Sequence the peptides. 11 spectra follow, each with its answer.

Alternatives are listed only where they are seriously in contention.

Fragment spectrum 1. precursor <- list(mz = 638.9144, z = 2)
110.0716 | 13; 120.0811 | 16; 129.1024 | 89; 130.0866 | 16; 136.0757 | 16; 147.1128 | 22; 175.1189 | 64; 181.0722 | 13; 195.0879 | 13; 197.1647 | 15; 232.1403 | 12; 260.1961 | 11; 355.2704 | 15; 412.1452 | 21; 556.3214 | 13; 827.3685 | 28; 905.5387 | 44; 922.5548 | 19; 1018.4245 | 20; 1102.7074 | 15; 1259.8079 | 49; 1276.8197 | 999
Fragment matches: 1276.8197 = precursor; 175.1189 = y1; 905.5387 = y8-NH3; 922.5548 = y8; 1102.7074 = b10; 355.2704 = b3; 556.3214 = y5
Call: KLLPLRPGVQR (highly likely, 90%)
Mass error: +0.3 ppm; Protein: Uncharacterized protein (LOC100823444, I1GYI2); Neutral mass: 1275.814 Da; Order taken from the database: K1-L3, P4-R6, P7-Q10

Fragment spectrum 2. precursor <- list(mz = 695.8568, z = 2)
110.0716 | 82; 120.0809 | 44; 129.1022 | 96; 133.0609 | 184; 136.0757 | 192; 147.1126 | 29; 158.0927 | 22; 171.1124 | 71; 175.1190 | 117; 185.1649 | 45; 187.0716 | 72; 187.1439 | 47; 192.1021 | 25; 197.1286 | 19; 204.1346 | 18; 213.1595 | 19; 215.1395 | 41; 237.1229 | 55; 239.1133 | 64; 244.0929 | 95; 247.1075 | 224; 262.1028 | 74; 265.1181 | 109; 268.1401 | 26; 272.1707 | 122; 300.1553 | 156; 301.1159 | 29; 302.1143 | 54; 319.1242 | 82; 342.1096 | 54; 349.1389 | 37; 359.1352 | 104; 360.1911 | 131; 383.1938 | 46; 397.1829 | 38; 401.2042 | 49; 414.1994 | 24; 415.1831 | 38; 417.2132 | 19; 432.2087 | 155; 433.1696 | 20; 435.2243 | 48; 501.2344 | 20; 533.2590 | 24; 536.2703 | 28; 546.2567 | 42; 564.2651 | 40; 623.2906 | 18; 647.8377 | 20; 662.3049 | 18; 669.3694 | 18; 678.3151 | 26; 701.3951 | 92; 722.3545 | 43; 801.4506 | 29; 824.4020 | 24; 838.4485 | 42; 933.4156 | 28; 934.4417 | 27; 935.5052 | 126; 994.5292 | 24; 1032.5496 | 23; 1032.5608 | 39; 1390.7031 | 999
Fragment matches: 1390.7031 = precursor; 272.1707 = y2; 722.3545 = b6; 397.1829 = b3; 268.1401 = b2; 994.5292 = y10; 669.3694 = y7
Call: (pyro)-QREPEVVGGPSRP (highly likely, 90%)
Mass error: -0.7 ppm; Protein: signal-recognition-particle GTPase (LOC100842981, I1ING7); Neutral mass: 1389.699 Da; Order taken from the database: Q1-R2, P4-V6, V7-S11, R12-P13

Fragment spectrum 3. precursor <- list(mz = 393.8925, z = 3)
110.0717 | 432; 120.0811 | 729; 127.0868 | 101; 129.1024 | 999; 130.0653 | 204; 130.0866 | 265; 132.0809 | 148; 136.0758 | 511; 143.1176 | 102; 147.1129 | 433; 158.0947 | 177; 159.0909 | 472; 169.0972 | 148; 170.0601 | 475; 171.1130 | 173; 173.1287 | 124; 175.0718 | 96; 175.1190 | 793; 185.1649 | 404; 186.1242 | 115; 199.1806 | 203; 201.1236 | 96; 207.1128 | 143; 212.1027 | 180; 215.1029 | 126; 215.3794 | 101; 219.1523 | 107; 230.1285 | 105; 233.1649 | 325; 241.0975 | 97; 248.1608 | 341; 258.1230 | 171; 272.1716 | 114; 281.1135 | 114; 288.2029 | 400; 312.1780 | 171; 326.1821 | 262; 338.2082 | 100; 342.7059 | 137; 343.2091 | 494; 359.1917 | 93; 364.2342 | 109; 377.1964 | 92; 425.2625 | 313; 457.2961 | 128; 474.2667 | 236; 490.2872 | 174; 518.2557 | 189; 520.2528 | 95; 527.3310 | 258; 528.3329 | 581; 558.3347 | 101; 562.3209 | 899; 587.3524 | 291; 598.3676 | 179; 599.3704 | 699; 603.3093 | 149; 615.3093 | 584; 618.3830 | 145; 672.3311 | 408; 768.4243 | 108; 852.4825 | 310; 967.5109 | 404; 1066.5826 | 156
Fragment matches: 129.1024 = y1-H2O; 120.0811 = Imm-F; 147.1129 = y1; 185.1649 = a2; 967.5109 = y8; 248.1608 = y2; 852.4825 = y7; 130.0866 = y1-NH3; 490.2872 = y4; 1066.5826 = y9; 618.3830 = y5; 359.1917 = y3-H2O
Call: IVDSFKIETK (almost certain, 99%)
Mass error: +0.8 ppm; Protein: PsbP C-terminal domain-containing protein (LOC100840391, A0A0Q3SFS4); Neutral mass: 1178.656 Da; Order taken from the database: S4-F5, I7-E8

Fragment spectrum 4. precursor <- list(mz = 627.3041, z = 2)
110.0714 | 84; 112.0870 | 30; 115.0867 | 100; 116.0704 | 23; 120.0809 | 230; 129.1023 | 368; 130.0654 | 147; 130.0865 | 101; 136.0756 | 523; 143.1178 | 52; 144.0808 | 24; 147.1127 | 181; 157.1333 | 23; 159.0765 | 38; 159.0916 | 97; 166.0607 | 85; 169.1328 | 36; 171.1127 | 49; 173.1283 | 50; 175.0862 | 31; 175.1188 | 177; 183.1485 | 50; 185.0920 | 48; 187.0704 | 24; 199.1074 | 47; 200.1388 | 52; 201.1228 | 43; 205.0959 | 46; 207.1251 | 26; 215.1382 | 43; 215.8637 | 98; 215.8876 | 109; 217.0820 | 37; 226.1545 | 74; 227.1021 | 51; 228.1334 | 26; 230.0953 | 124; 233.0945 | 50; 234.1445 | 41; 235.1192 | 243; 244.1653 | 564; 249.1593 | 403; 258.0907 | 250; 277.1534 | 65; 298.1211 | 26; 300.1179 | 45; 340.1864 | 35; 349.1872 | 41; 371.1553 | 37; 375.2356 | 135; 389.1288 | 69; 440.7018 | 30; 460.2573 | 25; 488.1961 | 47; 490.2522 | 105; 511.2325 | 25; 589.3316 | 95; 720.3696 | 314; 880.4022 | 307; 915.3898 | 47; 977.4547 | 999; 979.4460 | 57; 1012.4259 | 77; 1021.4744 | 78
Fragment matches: 977.4547 = y8; 136.0756 = Imm-Y; 249.1593 = a2; 720.3696 = y6; 880.4022 = y7; 258.0907 = int. PC(cam); 175.1188 = y1; 375.2356 = y3; 230.0953 = int. PC(cam)-CO; 589.3316 = y5; 389.1288 = int. PC(cam)M; 277.1534 = b2; 173.1283 = int. LS-CO; 488.1961 = int. PC(cam)MV; 201.1228 = int. LS; 112.0870 = Imm-R-NH3; 440.7018 = y7²⁺
Call: IYPC(cam)MVDLSR (almost certain, 99%)
Mass error: -0.6 ppm; Protein: Thioredoxin domain-containing protein (LOC100830706, I1GUK1); Neutral mass: 1252.594 Da; Order taken from the database: I1-Y2, V6-D7, L8-S9

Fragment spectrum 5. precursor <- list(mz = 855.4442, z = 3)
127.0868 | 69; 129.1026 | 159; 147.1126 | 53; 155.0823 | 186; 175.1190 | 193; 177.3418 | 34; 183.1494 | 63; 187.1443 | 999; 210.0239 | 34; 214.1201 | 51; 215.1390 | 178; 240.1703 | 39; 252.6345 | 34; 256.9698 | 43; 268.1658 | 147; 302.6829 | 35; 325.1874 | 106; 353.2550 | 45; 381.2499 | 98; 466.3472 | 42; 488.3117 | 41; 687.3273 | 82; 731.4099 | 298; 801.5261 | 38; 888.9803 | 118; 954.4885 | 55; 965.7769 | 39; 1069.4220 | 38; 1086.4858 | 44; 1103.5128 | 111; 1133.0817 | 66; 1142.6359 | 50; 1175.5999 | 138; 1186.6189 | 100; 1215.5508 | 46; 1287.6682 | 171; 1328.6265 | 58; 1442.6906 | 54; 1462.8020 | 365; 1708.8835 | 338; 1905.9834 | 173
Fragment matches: 187.1443 = a2; 731.4099 = y12²⁺; 175.1190 = y1; 215.1390 = b2; 1905.9834 = y16; 1175.5999 = y20²⁺; 888.9803 = y15²⁺; 1103.5128 = b10; 1186.6189 = b21-H2O²⁺; 1142.6359 = y10; 1086.4858 = b10-NH3; 488.3117 = y4; 801.5261 = y7
Call: TISDNKELSDYRPEDISLSLLR (highly likely, 90%)
Mass error: -0.9 ppm; Protein: Pantothenate kinase 2 (LOC100839438, I1IS70); Neutral mass: 2563.311 Da; Order taken from the database: T1-I2, S3-K6, L8-D10, Y11-R12, P13-D15, I16-L18, S19-L21

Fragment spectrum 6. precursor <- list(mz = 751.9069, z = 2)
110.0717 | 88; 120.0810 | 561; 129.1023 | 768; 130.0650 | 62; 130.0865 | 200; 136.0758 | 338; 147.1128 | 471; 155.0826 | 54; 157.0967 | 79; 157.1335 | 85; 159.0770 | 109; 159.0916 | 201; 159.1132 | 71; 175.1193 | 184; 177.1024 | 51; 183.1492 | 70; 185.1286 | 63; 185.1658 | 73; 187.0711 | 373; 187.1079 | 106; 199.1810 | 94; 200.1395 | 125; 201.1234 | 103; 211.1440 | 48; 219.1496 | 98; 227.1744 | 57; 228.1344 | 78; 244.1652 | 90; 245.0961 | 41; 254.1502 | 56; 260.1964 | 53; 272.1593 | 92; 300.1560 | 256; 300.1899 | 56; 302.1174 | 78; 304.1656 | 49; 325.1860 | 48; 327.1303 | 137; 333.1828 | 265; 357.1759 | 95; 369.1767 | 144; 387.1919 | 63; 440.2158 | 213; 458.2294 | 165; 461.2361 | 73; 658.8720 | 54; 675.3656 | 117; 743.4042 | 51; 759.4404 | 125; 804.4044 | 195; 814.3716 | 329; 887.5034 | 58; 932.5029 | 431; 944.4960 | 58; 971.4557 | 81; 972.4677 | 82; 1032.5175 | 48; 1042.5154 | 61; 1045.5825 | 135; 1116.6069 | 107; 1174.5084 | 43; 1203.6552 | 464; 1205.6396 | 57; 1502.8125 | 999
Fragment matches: 1502.8125 = precursor; 129.1023 = y1-H2O; 147.1128 = y1; 1203.6552 = y11; 932.5029 = y8; 187.0711 = b2; 333.1828 = y3; 300.1560 = b3; 440.2158 = b5-H2O; 130.0865 = y1-NH3; 804.4044 = y7; 458.2294 = b5; 369.1767 = b4-H2O; 1045.5825 = y9; 675.3656 = y6; 159.0770 = a2; 1116.6069 = y10; 272.1593 = a3; 461.2361 = y4; 387.1919 = b4; 658.8720 = y12²⁺; 743.4042 = precursor-NH3²⁺
Call: DALSAIKETLQGEK (almost certain, 99%)
Mass error: +0.3 ppm; Protein: Proteasome subunit alpha type (LOC100843181, I1HWX2); Neutral mass: 1501.799 Da; Order taken from the database: D1-A2, T9-L10, G12-E13

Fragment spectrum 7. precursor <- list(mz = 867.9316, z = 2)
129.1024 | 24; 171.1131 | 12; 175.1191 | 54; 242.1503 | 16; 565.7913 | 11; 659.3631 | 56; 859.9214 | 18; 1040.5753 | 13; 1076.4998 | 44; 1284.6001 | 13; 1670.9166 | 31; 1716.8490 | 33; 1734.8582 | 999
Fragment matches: 1734.8582 = precursor; 659.3631 = y5; 175.1191 = y1; 1076.4998 = b10; 242.1503 = b3; 1284.6001 = b12; 171.1131 = b2; 565.7913 = y9²⁺
Call: GLAFSEAERDAHYLR (highly likely, 90%)
Mass error: +0.1 ppm; Protein: Malic enzyme (LOC100833074, I1HL52); Neutral mass: 1733.849 Da; Order taken from the database: G1-L2, F4-E6, A7-D10, A11-H12, Y13-L14

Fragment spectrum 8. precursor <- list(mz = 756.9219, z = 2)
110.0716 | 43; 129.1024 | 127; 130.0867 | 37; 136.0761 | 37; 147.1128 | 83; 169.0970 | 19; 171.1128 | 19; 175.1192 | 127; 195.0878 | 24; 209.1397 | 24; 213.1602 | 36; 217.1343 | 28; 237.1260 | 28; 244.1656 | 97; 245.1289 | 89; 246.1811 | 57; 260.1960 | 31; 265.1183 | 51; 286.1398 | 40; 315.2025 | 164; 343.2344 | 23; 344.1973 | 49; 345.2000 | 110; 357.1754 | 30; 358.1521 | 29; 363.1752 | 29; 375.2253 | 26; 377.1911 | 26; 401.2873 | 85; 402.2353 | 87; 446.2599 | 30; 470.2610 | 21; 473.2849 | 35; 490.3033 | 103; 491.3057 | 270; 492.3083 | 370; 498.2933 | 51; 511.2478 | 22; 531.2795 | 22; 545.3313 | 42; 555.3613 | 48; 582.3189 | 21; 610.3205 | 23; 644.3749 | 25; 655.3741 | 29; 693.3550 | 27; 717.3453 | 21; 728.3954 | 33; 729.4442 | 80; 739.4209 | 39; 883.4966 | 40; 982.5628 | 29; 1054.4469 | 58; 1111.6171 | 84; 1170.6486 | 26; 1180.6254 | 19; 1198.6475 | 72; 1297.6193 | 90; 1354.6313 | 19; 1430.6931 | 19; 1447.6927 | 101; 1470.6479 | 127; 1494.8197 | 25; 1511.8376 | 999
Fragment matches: 315.2025 = y3; 129.1024 = y1-H2O; 402.2353 = y4; 1111.6171 = b11; 147.1128 = y1; 1198.6475 = b12; 883.4966 = b9; 130.0867 = y1-NH3; 982.5628 = b10; 1170.6486 = a12; 531.2795 = y5; 1180.6254 = b12-H2O
Call: ALRDAGVTVVESPAK (highly likely, 90%)
Mass error: -1.0 ppm; Protein: Succinate--CoA ligase [ADP-forming] subunit alpha, mitochondrial (LOC100843332, I1GT20); Neutral mass: 1511.829 Da; Order taken from the database: A1-V9, P13-A14

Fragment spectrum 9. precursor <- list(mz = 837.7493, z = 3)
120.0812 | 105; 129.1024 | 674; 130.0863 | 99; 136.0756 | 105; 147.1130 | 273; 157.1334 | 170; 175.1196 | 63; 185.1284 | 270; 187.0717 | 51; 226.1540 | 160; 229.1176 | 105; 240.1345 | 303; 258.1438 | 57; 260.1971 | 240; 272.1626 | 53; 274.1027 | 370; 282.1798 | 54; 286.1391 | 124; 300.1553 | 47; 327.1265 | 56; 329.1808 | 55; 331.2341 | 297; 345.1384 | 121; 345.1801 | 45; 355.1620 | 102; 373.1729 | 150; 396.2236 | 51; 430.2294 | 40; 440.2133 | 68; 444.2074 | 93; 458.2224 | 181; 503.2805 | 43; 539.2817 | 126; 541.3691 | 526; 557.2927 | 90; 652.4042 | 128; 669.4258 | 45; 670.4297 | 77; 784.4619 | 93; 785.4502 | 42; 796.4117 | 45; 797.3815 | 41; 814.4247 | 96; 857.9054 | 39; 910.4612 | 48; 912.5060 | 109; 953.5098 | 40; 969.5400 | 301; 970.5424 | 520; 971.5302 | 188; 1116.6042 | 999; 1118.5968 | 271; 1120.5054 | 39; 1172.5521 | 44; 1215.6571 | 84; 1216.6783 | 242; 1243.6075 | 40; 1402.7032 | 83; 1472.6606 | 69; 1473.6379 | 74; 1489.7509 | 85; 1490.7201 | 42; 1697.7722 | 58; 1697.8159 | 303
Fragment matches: 129.1024 = y1-H2O; 1697.8159 = y14; 240.1345 = b2-H2O; 147.1130 = y1; 136.0756 = Imm-Y; 120.0812 = Imm-F; 130.0863 = y1-NH3; 814.4247 = b8; 1472.6606 = y12; 258.1438 = b2; 396.2236 = b4-H2O; 910.4612 = y7; 796.4117 = b8-H2O; 1172.5521 = y9; 503.2805 = y4; 797.3815 = y6
Call: EKGVTALDPKANDFDLMYEQVK (highly likely, 90%)
Mass error: -4.1 ppm; Protein: Phosphoribulokinase (LOC100837995, I1ICV8); Neutral mass: 2510.226 Da; Order taken from the database: E1-K2, G3-D8, P9-K10, A11-D13, F14-D15, M17-Y18, E19-V21

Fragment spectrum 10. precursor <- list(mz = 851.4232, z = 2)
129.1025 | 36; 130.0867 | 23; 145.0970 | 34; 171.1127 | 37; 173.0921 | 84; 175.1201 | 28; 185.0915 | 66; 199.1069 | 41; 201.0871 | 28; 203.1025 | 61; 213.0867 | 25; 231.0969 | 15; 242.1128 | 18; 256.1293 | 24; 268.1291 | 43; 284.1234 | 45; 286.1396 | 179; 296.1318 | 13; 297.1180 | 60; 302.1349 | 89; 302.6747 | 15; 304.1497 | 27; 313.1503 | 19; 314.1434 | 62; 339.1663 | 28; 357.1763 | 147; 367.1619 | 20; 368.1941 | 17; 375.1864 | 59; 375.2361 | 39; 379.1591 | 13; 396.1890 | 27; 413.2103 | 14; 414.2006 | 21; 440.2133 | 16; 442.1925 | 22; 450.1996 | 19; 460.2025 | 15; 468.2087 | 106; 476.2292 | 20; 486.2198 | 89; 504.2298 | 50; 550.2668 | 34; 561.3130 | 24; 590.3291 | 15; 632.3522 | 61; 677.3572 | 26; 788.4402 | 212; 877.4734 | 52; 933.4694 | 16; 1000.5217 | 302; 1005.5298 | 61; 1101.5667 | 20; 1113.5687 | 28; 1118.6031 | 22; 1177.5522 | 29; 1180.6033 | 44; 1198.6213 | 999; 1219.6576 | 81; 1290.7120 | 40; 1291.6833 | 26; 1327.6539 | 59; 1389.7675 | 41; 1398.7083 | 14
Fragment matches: 1198.6213 = y11; 1000.5217 = y9; 788.4402 = y7; 286.1396 = b3-H2O; 357.1763 = b4-H2O; 468.2087 = int. PTPDG; 486.2198 = b5-H2O; 302.1349 = int. TAE; 173.0921 = int. TA; 185.0915 = b2-H2O; 632.3522 = y5; 203.1025 = b2; 375.1864 = b4; 1327.6539 = y12; 504.2298 = b5; 284.1234 = int. TAE-H2O; 1180.6033 = y11-H2O; 199.1069 = int. PT; 375.2361 = y3; 171.1127 = int. VA; 145.0970 = int. TA-CO; 175.1201 = y1; 201.0871 = int. AE; 304.1497 = b3; 213.0867 = int. PD; 561.3130 = y4; 1101.5667 = y10; 440.2133 = int. PDGVA; 1398.7083 = y13
Call: TTTAEPTPDGVAWTVR (almost certain, 99%)
Mass error: -3.0 ppm; Protein: Peptide N-acetyl-beta-D-glucosaminyl asparaginase amidase A N-terminal domain-containing protein (LOC100827064, I1HJQ7); Neutral mass: 1700.832 Da; Order taken from the database: P8-D9, G10-V11, T14-V15

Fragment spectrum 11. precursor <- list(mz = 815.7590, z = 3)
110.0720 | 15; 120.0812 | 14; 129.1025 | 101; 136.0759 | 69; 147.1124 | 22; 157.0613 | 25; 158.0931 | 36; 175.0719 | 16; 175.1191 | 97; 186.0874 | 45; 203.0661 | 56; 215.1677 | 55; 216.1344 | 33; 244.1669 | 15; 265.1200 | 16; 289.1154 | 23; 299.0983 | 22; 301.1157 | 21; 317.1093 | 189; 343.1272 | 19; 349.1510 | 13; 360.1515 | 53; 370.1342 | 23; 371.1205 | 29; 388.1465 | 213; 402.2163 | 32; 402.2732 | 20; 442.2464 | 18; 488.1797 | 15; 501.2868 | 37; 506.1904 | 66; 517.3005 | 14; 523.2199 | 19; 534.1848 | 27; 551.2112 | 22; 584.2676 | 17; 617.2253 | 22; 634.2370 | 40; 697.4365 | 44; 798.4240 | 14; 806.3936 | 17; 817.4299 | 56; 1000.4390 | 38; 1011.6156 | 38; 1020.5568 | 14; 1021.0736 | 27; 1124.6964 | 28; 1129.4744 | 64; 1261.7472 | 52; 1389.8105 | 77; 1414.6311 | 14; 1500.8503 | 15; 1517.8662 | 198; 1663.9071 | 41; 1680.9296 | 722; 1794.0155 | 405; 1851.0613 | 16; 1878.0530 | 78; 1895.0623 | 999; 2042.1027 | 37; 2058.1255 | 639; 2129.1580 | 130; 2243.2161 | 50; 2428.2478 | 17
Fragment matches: 1895.0623 = y16; 1680.9296 = y14; 2058.1255 = y17; 1794.0155 = y15; 388.1465 = b4; 1517.8662 = y13; 317.1093 = b3; 2129.1580 = y18; 175.1191 = y1; 1389.8105 = y12; 136.0759 = Imm-Y; 203.0661 = b2; 360.1515 = a4; 1261.7472 = y11; 2243.2161 = y19; 186.0874 = int. NA; 697.4365 = y6; 1663.9071 = y14-NH3; 1011.6156 = y9; 158.0931 = y1-NH3; 371.1205 = b4-NH3; 1124.6964 = y10; 534.1848 = b5-NH3; 289.1154 = a3; 370.1342 = b4-H2O; 551.2112 = b5; 299.0983 = b3-H2O; 301.1157 = int. DNA; 175.0719 = a2; 265.1200 = int. YT; 110.0720 = Imm-H; 1500.8503 = y13-NH3; 1020.5568 = y17-H2O²⁺; 349.1510 = int. NAY
Call: SDNAYTIYQQHLASRPVNVLR (almost certain, 99%)
Mass error: -0.4 ppm; Protein: glutamate synthase (ferredoxin) (LOC100827937, I1GRK9); Neutral mass: 2444.255 Da; Order taken from the database: S1-D2, A13-R15, P16-L20

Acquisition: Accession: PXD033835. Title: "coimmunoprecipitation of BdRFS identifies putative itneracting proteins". Biological source: Brachypodium distachyon. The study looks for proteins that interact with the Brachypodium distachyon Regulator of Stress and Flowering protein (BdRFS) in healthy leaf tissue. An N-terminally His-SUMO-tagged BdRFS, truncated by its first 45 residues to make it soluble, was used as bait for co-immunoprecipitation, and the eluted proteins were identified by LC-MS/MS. Co-IP eluates run briefly on 12.5% SDS-PAGE, excised as single band, reduced, alkylated, in-gel trypsin digested; nanoLC on C18 PepMap 25 cm, 30 min gradient; Q Exactive HF-X top-15 DDA with HCD. Protein digestion was performed with trypsin. The software merged each recognised isotope cluster into one peak at charge 1.